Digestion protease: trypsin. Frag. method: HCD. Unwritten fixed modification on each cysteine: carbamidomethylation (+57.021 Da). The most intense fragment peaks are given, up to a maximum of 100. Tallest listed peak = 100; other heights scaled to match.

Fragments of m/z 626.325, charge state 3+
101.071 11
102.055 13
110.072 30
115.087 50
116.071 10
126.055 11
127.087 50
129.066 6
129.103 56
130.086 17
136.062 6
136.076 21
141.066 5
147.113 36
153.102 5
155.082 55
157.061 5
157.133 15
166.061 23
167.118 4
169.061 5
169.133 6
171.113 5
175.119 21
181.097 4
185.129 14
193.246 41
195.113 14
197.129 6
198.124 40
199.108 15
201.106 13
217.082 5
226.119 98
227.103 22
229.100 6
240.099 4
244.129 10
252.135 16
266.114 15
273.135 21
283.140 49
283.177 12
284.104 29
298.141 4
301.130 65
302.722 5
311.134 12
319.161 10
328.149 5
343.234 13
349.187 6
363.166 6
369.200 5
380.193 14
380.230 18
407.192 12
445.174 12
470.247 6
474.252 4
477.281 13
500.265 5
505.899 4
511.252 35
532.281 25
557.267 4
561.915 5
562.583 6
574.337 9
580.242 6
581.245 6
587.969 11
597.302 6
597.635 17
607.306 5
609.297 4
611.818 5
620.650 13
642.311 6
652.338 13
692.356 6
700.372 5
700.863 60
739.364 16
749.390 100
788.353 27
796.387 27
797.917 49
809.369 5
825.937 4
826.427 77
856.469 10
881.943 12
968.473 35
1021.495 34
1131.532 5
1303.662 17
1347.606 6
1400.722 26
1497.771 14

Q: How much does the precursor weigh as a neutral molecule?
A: 1875.953 Da, obtained as 3 × (m/z − 1.00728).

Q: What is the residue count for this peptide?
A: 19 residues.

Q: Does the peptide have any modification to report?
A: Yes, the peptide is modified: deamidation on Q16.

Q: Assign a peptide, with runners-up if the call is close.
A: PQGPPPPGKPQGPPPQ(deam)GDK 99%

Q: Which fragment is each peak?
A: y1 +K (147.113); y3 +GD (319.161); y5++ +PQ(deam) (273.135); y6 +P (642.311); y7 +P (739.364); y8 +G (796.387); y10 +PQ (1021.495); y10++ (511.252); y13 +PGK (1303.662); y13++ (652.338); y14 +P (1400.722); y14++ (700.863); y15 +P (1497.771); y15++ (749.390); y16++ +P (797.917); y16+++ (532.281); y17++ +G (826.427); b2 +PQ (226.119); b3 +G (283.140); b4 +P (380.193); b9 (856.469); y1-H2O (129.103); y1-NH3 (130.086); y2-H2O (244.129); y14-NH3++ (692.356); y18-NH3++ (881.943); b3-NH3 (266.114); b4-NH3 (363.166); b6-NH3 (557.267); a2 (198.124); precursor-NH3+++ (620.650); internal GP-CO (127.087); internal GP (155.082); internal PP-CO (167.118); internal PP (195.113); internal PQ(deam)-CO (199.108); internal PQ(deam) (227.103); internal GPP (252.135); internal PGK (283.177); internal GPPP (349.187); internal PPGK (380.230); internal PPPGK (477.281); internal PPPPGK (574.337); immonium Q (101.071)